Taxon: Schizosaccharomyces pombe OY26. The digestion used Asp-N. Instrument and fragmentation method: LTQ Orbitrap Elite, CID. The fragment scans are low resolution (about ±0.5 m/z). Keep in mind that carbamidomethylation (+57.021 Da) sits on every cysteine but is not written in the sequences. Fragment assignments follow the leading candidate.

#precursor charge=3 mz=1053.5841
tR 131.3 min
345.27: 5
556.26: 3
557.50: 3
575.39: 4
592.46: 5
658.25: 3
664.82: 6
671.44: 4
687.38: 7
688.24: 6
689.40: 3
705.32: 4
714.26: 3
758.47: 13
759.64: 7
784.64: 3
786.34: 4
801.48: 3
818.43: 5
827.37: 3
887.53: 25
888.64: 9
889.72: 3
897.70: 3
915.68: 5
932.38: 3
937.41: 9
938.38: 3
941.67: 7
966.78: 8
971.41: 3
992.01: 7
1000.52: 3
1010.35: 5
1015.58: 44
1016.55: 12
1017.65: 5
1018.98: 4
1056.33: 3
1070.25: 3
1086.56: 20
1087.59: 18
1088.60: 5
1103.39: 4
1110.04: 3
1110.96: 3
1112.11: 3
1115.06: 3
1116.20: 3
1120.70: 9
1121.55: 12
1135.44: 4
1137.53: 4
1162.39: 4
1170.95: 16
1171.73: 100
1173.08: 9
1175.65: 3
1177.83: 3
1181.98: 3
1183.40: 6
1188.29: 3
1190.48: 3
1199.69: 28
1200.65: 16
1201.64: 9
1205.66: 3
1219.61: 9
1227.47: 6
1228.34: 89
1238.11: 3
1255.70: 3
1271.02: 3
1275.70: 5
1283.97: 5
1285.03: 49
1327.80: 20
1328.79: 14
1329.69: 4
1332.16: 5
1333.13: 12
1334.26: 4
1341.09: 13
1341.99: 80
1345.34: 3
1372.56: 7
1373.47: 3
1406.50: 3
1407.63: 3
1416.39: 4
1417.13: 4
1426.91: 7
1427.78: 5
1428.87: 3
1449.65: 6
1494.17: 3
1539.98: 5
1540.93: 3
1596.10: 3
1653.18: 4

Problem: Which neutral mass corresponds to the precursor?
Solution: Subtract 1.00728 from the m/z and multiply the result by 3: 3157.730 Da.

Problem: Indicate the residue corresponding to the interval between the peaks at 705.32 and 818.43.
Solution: Gap: 113.11 | Match: leucine or isoleucine (L/I) | Residue mass: 113.08

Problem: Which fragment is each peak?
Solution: y3 = 345.27; y7 = 758.47; y8 = 887.53; y9 = 1015.58; y10 = 1086.56; y11 = 1199.69; y12 = 1327.80; y13 = 1426.91; y14 = 1539.98; y15 = 1653.18; y19++ = 1056.33; y20++ = 1120.70; y21++ = 1170.95; y24++ = 1341.09; y25+++ = 937.41; b6 = 705.32; b7 = 818.43; y7 isotope = 759.64; y8 isotope = 888.64; y9 isotope = 1016.55; y10 isotope = 1087.59; y11 isotope = 1200.65; y12 isotope = 1328.79; y13 isotope = 1427.78; y14 isotope = 1540.93

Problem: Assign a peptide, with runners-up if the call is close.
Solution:
1. DFSKNLITEETVELLVKLAKEANVEGLR (99%)

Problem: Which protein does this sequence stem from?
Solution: Glucose-6-phosphate isomerase (pgi1, P78917), residues 59 to 86.

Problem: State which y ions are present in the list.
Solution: y3, y7, y8, y9, y10, y11, y12, y13, y14, y15, y19, y20, y21, y24 and y25.